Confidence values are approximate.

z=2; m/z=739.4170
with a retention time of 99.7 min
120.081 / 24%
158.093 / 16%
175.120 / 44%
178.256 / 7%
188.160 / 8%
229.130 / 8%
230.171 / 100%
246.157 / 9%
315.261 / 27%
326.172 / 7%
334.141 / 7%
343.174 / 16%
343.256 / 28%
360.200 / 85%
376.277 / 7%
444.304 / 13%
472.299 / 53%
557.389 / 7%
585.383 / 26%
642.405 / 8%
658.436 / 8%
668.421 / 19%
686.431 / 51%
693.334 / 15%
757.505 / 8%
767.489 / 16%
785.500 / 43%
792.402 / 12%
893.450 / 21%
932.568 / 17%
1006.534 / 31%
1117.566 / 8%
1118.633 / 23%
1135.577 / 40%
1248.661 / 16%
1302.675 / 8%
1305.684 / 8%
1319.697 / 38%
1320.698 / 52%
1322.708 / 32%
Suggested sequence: [TMT6plex]-IELTVFADNAR
Confidence: 0.99
Modifications: a TMT 6/10/11-plex tag on the N-terminus | Calculated mass: 1476.8139 Da | Matched intensity: 80% | Source protein: GCN5-related N-acetyltransferase (Dhaf_1377, B8G2B5) | Residues: 121-131 | Organism: Desulfitobacterium hafniense | Measured neutral mass: 1476.819 Da | Order not fixed by the main ion series: A7-D8
Fragment ions:
120.081 / 24% [immonium F]
158.093 / 16% [y1-NH3]
175.120 / 44% [y1]
178.256 / 7% [unknown]
188.160 / 8% [unknown]
229.130 / 8% [y2-NH3]
230.171 / 100% [intact tag]
246.157 / 9% [y2]
315.261 / 27% [a1]
326.172 / 7% [unknown]
334.141 / 7% [int(FAD)]
343.174 / 16% [y3-NH3]
343.256 / 28% [b1]
360.200 / 85% [y3]
376.277 / 7% [unknown]
444.304 / 13% [a2]
472.299 / 53% [b2]
557.389 / 7% [a3]
585.383 / 26% [b3]
642.405 / 8% [unknown]
658.436 / 8% [a4]
668.421 / 19% [b4-H2O]
686.431 / 51% [b4]
693.334 / 15% [y6]
757.505 / 8% [a5]
767.489 / 16% [b5-H2O]
785.500 / 43% [b5]
792.402 / 12% [y7]
893.450 / 21% [y8]
932.568 / 17% [b6]
1006.534 / 31% [y9]
1117.566 / 8% [y10-H2O]
1118.633 / 23% [b8]
1135.577 / 40% [y10]
1248.661 / 16% [unknown]
1302.675 / 8% [unknown]
1305.684 / 8% [unknown]
1319.697 / 38% [unknown]
1320.698 / 52% [unknown]
1322.708 / 32% [unknown]

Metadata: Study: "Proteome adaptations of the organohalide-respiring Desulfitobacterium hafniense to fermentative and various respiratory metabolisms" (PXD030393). Sampled organism(s): Desulfitobacterium hafniense DCB-2. Recorded for this sample: strain: DCB-2; material: cells; extract: OFF-Gel peptide fraction; fraction: 01. The protease here was trypsin. The peptide ions were fragmented by HCD; the mass spectrometer was Orbitrap Fusion Lumos.